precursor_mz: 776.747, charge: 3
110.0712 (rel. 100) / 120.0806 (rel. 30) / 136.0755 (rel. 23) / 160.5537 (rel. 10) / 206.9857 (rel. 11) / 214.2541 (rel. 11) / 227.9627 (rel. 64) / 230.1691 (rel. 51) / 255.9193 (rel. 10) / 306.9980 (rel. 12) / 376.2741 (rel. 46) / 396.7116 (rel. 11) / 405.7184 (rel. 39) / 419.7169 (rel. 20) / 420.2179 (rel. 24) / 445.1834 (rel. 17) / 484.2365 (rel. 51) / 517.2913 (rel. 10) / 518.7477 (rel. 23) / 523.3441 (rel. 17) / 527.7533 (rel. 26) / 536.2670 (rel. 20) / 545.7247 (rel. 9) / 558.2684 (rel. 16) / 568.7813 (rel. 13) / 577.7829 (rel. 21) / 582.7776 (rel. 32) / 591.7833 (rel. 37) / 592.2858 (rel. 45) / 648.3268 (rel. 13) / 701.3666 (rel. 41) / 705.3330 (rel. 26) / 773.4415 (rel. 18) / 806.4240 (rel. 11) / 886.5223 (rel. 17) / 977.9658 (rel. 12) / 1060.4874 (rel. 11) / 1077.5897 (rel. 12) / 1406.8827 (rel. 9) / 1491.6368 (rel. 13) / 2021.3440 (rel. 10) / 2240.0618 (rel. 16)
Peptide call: (tmt)-EVQDHESQLFLSYFK(tmt)
Probability correct: 0.99
Formula: C102[13C]8H164N22[15N]2O31; Share of listed intensity explained: 59%; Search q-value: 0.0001; Source protein: Gelsolin (Gel, Q07171); Location: 153-167; Order not shown by the fragments: E1-D4, S12-Y13
What each peak is:
376.27 → y1 +K(tmt)
523.34 → y2 +F
773.44 → y4 +SY
886.52 → y5 +L
701.37 → b4
419.72 → b5++ +H
484.24 → b6++ +E
527.75 → b7++ +S
591.78 → b8++ +Q
648.33 → b9++ +L
518.75 → b7-H2O++
582.78 → b8-H2O++
110.07 → imm(H)
120.08 → imm(F)
136.08 → imm(Y)
230.17 → tag ion
592.29 → b8++ 13C

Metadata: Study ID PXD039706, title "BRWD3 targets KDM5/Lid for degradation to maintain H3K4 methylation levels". The sample material stems from Drosophila melanogaster. Sample details: material: embryos; time: 18-24 h after egg laying; extract: anti-HA immunoprecipitation; mixed conditions: BRWD3-HA IP and Oregon-R control IP, 3 replicates each. Digestion: trypsin. The fragmentation method was HCD, and the measurements were made on Orbitrap Fusion.